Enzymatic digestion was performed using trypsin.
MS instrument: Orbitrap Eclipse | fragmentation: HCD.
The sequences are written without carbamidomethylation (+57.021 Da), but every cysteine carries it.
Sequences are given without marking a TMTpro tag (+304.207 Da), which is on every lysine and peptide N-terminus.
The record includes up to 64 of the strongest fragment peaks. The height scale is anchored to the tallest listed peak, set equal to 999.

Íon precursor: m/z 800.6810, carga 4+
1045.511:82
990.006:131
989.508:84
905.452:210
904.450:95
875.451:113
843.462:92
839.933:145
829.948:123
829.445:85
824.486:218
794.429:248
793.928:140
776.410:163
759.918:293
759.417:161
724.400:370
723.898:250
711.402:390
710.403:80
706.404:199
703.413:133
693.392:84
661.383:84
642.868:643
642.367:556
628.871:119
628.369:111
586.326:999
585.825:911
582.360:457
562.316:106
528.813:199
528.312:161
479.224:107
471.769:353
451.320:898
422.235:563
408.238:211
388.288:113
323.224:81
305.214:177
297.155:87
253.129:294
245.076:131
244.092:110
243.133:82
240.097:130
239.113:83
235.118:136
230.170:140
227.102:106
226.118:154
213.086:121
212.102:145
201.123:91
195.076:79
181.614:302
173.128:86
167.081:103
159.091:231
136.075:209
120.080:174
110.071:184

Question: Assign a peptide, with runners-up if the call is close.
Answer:
1. AATTGHVIDIYACALDQTGLLEMK - very high

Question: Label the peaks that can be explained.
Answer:
110.071,imm H
136.075,imm Y
243.133,LE internal
244.092,DQ internal
305.214,cleaved tag
422.235,b6++
451.320,y1
471.769,b7++
528.312,b8++
528.813,b8++ isotope
582.360,y2
585.825,b9++
586.326,b9++ isotope
642.367,b10++
642.868,b10++ isotope
693.392,y3-H2O
706.404,b5
711.402,y3
723.898,b11++
724.400,b11++ isotope
759.417,b12++
759.918,b12++ isotope
824.486,y4
843.462,b6

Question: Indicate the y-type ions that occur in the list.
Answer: y1, y2, y3 and y4.

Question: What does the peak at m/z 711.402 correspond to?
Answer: The signal at m/z 711.402 corresponds to y3, namely the last 3 residues (EMK), charge 1+.

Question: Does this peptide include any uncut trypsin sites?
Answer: No site was missed.

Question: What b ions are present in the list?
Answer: b5, b6, b7, b8, b9, b10, b11 and b12.